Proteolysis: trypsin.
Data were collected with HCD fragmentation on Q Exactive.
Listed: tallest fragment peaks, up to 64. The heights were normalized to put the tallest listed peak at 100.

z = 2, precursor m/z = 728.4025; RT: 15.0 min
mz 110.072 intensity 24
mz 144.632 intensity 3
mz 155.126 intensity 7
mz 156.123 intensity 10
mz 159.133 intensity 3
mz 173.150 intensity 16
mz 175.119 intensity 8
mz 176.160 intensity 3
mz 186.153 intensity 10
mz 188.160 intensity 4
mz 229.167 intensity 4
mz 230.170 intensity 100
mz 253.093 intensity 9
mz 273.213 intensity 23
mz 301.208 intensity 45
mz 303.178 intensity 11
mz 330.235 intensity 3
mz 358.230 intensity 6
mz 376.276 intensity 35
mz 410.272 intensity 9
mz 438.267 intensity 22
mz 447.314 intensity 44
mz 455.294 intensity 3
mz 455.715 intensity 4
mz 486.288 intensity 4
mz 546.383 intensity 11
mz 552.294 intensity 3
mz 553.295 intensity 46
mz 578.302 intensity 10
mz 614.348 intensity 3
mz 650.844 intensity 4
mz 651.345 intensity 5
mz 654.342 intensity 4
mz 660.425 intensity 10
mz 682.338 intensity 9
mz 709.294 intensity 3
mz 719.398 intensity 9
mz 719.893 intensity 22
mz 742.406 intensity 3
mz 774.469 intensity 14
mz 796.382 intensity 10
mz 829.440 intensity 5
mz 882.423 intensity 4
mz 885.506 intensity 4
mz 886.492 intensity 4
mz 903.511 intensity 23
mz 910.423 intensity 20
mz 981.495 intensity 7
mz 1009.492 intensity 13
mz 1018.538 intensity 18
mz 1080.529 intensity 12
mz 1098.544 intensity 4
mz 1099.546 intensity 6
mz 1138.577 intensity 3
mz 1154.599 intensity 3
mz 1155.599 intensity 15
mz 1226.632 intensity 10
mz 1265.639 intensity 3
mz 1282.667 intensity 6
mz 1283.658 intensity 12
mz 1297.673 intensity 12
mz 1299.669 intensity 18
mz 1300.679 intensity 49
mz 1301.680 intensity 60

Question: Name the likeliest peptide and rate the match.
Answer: [TMT6plex]-AHDENNVAK[TMT6plex]
Conf.: 0.99

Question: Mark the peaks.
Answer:
110.072 → H immonium
230.170 → whole tag
253.093 → internal HD
273.213 → a1
301.208 → b1
376.276 → y1
410.272 → a2
438.267 → b2
447.314 → y2
455.715 → b6++
546.383 → y3
553.295 → b3
578.302 → y8++
654.342 → a4
660.425 → y4
682.338 → b4
719.398 → p-H2O++
719.893 → p-NH3++
774.469 → y5
796.382 → b5
882.423 → a6
885.506 → y6-H2O
886.492 → y6-NH3
903.511 → y6
910.423 → b6
981.495 → a7
1009.492 → b7
1018.538 → y7
1080.529 → b8
1138.577 → y8-NH3
1155.599 → y8
Likely also present: [TMT6plex]-QQQQSPVEQR, 2+, precursor 728.89. Ions: y1 175.119, y2 303.178, b2 486.288, b3 614.348, b4 742.406, b5 829.440, y9 1099.546, b8 1154.599, b9 1282.667